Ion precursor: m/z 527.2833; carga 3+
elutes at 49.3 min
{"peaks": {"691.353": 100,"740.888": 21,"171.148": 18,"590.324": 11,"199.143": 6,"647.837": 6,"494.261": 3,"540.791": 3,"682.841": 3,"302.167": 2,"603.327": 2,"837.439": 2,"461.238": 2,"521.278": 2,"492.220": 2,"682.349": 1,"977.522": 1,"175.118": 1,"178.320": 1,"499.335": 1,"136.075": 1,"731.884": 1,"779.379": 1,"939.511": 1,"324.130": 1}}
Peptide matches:
1. VVSDVSRPHPMTVR, 99%
Mods: none
Error: -1.2 ppm
Share of listed intensity explained: 96%
Bond coverage: 8 of 13
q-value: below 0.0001
Explained peaks: 171.148 (a2), 175.118 (y1), 199.143 (b2), 302.167 (y5^2+), 461.238 (y12^3+), 494.261 (y13^3+), 521.278 (parent-18^3+), 540.791 (y9^2+), 590.324 (y10^2+), 603.327 (y5), 647.837 (y11^2+), 682.349 (y12-18^2+), 682.841 (y12-17^2+), 691.353 (y12^2+), 731.884 (y13-18^2+), 740.888 (y13^2+), 837.439 (y7), 977.522 (b9)

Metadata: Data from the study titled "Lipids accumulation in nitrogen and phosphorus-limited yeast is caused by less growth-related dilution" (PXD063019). Organisms in this study: Yarrowia lipolytica and Rhodotorula toruloides. For digestion, trypsin was used. Fragmentation by HCD.